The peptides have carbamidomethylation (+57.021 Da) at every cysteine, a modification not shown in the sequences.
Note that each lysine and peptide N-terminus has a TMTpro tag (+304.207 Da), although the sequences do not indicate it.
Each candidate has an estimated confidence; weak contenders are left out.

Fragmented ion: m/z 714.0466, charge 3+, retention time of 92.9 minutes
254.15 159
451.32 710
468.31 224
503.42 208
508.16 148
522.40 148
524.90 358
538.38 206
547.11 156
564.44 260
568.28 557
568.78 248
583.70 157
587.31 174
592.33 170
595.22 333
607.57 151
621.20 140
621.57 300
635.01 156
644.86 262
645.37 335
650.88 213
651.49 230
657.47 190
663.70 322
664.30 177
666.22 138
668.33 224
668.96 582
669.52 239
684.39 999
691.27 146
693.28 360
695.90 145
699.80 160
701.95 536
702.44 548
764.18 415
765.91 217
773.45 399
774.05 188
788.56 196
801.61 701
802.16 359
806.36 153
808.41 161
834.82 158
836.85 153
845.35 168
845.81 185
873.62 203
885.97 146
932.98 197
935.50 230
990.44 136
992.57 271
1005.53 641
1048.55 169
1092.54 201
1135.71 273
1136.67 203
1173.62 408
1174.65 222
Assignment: TWTLELSPELASMTTR, probability 99%
Chemical formula: C88[13C]7H155N21[15N]2O30S | Share of listed intensity explained: 27% | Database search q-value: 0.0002 | Protein match: Nuclear pore complex protein Nup205 (NUP205, Q92621) | Observed mass: 2139.118 Da | Residues whose order the peaks leave open: T1-W2, P8-L10, M13-T14, T15-R16
Fragment ions: 503.42 y9^2+ | 508.16 y4 | 547.11 y10^2+ | 564.44 a2 | 592.33 b2 | 595.22 y5 | 666.22 y6 | 668.33 y12^2+ | 693.28 b3 | 773.45 b11^2+ | 806.36 b4 | 873.62 b13-18^2+ | 932.98 b14^2+ | 935.50 b5 | 1005.53 y9 | 1048.55 b6 | 1092.54 y10 | 1135.71 b7 | 1136.67 b7 isotope

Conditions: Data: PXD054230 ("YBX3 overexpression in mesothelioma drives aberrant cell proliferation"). The sample was taken from Homo sapiens. Conditions of this sample: material: cultured cells; mixed conditions: mesothelioma patient-derived cell lines 7T, 8T, 13T and healthy primary control cells. Digestion: trypsin. Instrument: Orbitrap Fusion Lumos; fragmentation: CID. Fragment m/z values are accurate only to about 0.5.